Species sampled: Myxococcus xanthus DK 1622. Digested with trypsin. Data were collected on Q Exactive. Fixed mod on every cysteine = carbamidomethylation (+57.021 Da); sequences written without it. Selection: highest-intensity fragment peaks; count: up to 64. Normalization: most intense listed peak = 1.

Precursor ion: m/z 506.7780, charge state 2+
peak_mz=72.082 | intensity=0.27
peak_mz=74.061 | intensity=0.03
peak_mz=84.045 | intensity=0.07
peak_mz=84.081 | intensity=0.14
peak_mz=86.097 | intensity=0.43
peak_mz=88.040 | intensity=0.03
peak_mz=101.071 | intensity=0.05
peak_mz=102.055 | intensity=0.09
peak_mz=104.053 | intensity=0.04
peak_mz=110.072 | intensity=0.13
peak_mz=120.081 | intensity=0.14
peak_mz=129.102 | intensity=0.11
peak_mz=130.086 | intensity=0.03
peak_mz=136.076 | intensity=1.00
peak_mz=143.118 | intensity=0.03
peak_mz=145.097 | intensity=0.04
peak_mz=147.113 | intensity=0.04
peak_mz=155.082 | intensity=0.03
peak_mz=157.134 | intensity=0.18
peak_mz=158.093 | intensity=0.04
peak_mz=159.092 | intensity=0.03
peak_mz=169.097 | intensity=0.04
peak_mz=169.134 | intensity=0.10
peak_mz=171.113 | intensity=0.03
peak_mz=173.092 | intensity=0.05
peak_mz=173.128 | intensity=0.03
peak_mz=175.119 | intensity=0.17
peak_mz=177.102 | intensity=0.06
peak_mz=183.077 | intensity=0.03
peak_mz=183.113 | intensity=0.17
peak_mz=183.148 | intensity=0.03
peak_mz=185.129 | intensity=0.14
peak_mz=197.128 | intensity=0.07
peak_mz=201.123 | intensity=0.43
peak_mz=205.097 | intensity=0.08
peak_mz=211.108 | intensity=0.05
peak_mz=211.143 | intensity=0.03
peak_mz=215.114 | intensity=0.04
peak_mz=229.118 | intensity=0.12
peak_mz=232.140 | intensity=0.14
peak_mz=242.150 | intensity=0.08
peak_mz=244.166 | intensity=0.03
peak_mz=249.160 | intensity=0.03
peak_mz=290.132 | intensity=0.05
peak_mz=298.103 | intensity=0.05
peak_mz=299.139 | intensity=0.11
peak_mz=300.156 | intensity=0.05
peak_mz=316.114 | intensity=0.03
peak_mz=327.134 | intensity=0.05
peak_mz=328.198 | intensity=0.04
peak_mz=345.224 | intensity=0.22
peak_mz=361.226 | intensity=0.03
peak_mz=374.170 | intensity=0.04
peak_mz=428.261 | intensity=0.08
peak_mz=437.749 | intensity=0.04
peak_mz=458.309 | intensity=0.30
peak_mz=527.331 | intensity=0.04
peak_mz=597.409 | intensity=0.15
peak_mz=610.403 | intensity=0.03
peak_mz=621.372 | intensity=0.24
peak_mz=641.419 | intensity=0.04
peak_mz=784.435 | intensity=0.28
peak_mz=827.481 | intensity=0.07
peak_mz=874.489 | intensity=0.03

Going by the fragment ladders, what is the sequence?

The precursor m/z of 506.7780 at charge 2+ translates to a neutral mass of 1011.541 Da.

The y ladder begins at 19.018 (water plus a proton) and is read from the C-terminus:
y1 175.119: +156.101 = R
y2 232.140: +57.021 = G
y3 345.224: +113.084 = L/I
y4 458.309: +113.085 = L/I
y5 621.372: +163.063 = Y
y6 784.435: +163.063 = Y
From the final y ion to the full peptide (MH+): 228.11 = possibly D + L/I, or E + V

Sequence with mass gaps: [228.11 Da]YYLLGR. L stands for leucine or isoleucine, which have the same mass.

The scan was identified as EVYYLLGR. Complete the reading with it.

228.11: EV, 228.111 by calculation
Peptide mass: 1011.539 Da (calculated).

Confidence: 0.99
Annotated peaks: {"72.082": "imm. V", "84.045": "imm. E-H2O", "86.097": "imm. L/I", "102.055": "a1", "136.076": "imm. Y", "143.118": "int LG-CO", "158.093": "y1-NH3", "171.113": "int LG", "175.119": "y1", "201.123": "a2", "211.108": "b2-H2O", "215.114": "y2-NH3", "229.118": "b2", "232.140": "y2", "299.139": "int YY-CO", "327.134": "int YY", "328.198": "y3-NH3", "345.224": "y3", "374.170": "b3-H2O", "458.309": "y4", "621.372": "y5", "784.435": "y6"}